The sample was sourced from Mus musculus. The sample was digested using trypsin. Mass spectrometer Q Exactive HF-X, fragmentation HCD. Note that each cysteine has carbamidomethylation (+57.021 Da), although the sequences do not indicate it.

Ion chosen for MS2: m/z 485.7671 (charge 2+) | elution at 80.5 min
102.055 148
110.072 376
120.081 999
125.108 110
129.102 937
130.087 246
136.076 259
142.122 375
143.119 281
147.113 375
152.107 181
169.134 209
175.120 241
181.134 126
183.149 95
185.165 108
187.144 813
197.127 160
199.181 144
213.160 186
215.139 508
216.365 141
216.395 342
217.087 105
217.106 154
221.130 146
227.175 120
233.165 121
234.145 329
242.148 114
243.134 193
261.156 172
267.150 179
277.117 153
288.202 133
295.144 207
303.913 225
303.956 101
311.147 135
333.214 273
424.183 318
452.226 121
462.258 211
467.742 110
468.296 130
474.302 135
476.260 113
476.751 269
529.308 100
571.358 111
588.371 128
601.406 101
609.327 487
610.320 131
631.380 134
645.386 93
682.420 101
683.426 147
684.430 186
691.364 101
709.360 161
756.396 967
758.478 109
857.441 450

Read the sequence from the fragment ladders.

Precursor at m/z 485.7671 and 2+, hence neutral mass 969.520 Da.

y series | from C-terminus | start H2O + H+ (19.018):
y1 147.113: +128.095 = K
y2 234.145: +87.032 = S
y3 333.214: +99.069 = V
y4 462.258: +129.044 = E
y5 609.327: +147.069 = F
y6 756.396: +147.069 = F
y7 857.441: +101.045 = T
Step from the final y ion to the whole peptide (MH+): 113.09 = L/I

The peptide LTFFEVSK is the match, with a theoretical mass of 969.517 Da. Telling L from I takes more than these masses.

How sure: almost certain
Peak assignments: 147.113 y1, 234.145 y2, 333.214 y3, 462.258 y4, 609.327 y5, 756.396 y6, 857.441 y7, 215.139 b2, 129.102 y1-18, 130.087 y1-17, 197.127 b2-18, 187.144 a2, 102.055 imm E, 120.081 imm F